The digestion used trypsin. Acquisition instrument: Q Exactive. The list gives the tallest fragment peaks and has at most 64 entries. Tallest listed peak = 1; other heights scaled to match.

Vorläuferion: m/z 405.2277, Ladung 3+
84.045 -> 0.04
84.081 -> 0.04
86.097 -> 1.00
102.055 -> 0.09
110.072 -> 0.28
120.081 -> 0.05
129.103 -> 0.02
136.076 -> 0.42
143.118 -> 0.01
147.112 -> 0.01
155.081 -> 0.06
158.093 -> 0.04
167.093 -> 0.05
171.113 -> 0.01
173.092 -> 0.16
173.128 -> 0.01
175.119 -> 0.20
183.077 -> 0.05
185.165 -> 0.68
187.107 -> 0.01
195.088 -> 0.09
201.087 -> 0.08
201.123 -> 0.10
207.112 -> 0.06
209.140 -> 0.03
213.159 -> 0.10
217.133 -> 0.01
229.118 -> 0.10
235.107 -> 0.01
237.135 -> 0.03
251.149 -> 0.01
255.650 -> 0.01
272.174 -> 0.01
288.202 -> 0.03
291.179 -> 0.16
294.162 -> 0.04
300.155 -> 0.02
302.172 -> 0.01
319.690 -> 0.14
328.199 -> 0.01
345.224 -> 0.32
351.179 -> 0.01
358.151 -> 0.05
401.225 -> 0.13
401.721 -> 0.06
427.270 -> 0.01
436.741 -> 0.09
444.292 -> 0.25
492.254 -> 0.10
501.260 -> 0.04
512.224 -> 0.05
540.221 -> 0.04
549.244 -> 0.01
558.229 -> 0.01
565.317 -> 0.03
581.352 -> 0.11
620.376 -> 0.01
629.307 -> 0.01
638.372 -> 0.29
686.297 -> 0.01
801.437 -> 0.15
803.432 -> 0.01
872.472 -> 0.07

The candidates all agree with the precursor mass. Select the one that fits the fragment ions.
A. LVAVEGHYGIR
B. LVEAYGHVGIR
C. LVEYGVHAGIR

B: LVEAYGHVGIR. The matched b and y ions number 5 for A, 14 for B and 7 for C.

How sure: confident
What each peak is:
- imm(E-H2O), 84.045
- imm(L/I), 86.097
- imm(E), 102.055
- imm(H), 110.072
- imm(Y), 136.076
- internal-GI-CO, 143.118
- y1-NH3+, 158.093
- internal-GH-CO, 167.093
- internal-GI, 171.113
- internal-EA-CO, 173.092
- y1+, 175.119
- internal-EA-H2O, 183.077
- a2+, 185.165
- internal-GH, 195.088
- internal-EA, 201.087
- internal-VE-CO, 201.123
- internal-AY-CO, 207.112
- internal-HV-CO, 209.140
- b2+, 213.159
- internal-VE, 229.118
- internal-AY, 235.107
- internal-HV, 237.135
- y2+, 288.202
- y5++, 291.179
- internal-VEA, 300.155
- y6++, 319.690
- y3-NH3+, 328.199
- y3+, 345.224
- internal-GHVG, 351.179
- internal-YGH, 358.151
- y7++, 401.225
- y4-NH3+, 427.270
- y8++, 436.741
- y4+, 444.292
- y9-H2O++, 492.254
- y9++, 501.260
- y5+, 581.352
- y6+, 638.372
- y7+, 801.437
- y8+, 872.472